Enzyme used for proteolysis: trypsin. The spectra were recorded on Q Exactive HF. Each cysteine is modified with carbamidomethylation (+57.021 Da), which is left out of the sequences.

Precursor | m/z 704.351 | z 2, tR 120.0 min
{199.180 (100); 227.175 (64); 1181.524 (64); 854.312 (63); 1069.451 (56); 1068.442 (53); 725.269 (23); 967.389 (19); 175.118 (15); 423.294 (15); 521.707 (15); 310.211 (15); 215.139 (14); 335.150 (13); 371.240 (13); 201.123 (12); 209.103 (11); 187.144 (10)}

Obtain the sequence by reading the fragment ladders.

With m/z 704.351 and charge 2+, the precursor has a neutral mass of 1406.687 Da.

y series | from C-terminus | start H2O + H+ (19.018):
y1 175.118: +156.100 = R
y2 335.150: +160.032 = C(+57.02)
y ion 725.269: +390.119 = a gap, left open
y ion 854.312: +129.043 = E
y ion 967.389: +113.077 = L/I
y ion 1068.442: +101.053 = T
y ion 1181.524: +113.082 = L/I
From the final y ion to the whole peptide (MH+): 226.17 = a gap consistent with L/I + L/I

What the steps support is (226.17 Da)LTLE(390.119 Da)CR; they leave the rest open. I and L are not distinguished.

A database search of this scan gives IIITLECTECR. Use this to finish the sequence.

- II: calculated 226.168, observed 226.17
- C[+57.0215]TE: calculated 390.121, observed 390.119
The whole peptide comes to 1406.690 Da, against 1406.687 measured.

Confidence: 0.99
Peak labels:
mz,ion
175.118,y1
335.150,y2
725.269,y5
854.312,y6
967.389,y7
1068.442,y8
1181.524,y9
227.175,b2
423.294,b4-H2O
199.180,a2
187.144,internal IT-CO
215.139,internal IT
1069.451,y8 13C